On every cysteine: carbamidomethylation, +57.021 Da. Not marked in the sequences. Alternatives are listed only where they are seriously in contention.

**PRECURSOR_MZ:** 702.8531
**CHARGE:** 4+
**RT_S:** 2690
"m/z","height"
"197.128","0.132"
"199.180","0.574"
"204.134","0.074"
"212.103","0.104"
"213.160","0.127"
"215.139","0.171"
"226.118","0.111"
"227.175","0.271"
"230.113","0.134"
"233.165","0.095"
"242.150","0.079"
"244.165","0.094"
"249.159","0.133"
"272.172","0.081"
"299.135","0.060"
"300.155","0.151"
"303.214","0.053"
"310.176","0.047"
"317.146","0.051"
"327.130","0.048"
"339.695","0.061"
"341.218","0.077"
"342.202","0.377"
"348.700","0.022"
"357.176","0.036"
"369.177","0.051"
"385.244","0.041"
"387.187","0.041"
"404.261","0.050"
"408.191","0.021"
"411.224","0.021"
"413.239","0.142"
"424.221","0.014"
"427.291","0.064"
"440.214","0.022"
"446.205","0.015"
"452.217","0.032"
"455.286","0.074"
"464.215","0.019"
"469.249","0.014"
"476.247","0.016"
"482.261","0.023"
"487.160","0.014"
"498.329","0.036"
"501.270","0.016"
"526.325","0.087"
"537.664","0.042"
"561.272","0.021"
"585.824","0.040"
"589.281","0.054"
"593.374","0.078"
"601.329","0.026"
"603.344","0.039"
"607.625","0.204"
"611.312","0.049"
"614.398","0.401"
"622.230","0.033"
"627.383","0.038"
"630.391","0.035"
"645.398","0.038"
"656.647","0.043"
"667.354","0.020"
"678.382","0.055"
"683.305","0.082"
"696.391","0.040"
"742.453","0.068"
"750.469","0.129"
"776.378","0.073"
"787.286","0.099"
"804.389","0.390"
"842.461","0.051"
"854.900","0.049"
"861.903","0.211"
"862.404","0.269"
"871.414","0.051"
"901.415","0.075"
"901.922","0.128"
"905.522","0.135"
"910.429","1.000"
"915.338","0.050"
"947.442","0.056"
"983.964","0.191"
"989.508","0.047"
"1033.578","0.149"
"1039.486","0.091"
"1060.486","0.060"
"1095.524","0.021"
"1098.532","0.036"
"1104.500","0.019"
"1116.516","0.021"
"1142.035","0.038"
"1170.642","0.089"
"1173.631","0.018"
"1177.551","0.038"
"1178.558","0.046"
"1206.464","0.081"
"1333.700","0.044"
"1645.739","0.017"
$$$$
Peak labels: 910.429 y(15)^2+, 199.180 a(2), 614.398 y(5), 804.389 y(13)^2+, 342.202 b(3), 227.175 b(2), 862.404 y(14)^2+ M+1, 861.903 y(14)^2+, 983.964 y(16)^2+, 215.139 LT internal, 300.155 DIA internal, 1033.578 y(8), 413.239 IDIA internal, 905.522 y(7), 230.113 TQ internal, 197.128 LT-H2O internal, 901.922 y(15)-NH3^2+, 226.118 QP internal, 212.103 TQ-H2O internal, 1039.486 y(17)-NH3^2+, 1170.642 y(9), 526.325 b(5), 455.286 b(4), 742.453 y(6), 427.291 a(4), 299.135 STQ-H2O internal, 303.214 y(2), 842.461 b(8), 317.146 STQ internal, 404.261 y(3), 327.130 PDGG internal, 1333.700 y(10), 387.187 DIAS internal, 696.391 b(7)-H2O, 585.824 y(9)^2+, 1142.035 y(19)^2+, 1177.551 y(20)^2+, 498.329 a(5), 667.354 y(10)^2+, 464.215 STQF internal, 487.160 PDGGC internal
Best match: IIDIASTQFPDGGCYHQYQPLTKR
Probability correct: 99%
Alternative assignments: none in contention
Modified residues: only the fixed ones; Chemical formula: C125H190N34O38S; Matched intensity: 67%; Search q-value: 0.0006; Residues the ladder does not order: S6-Q8, G12-C14, P20-L21, K23-R24

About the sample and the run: The digesting enzyme was trypsin. MS/MS acquired on Q Exactive HF.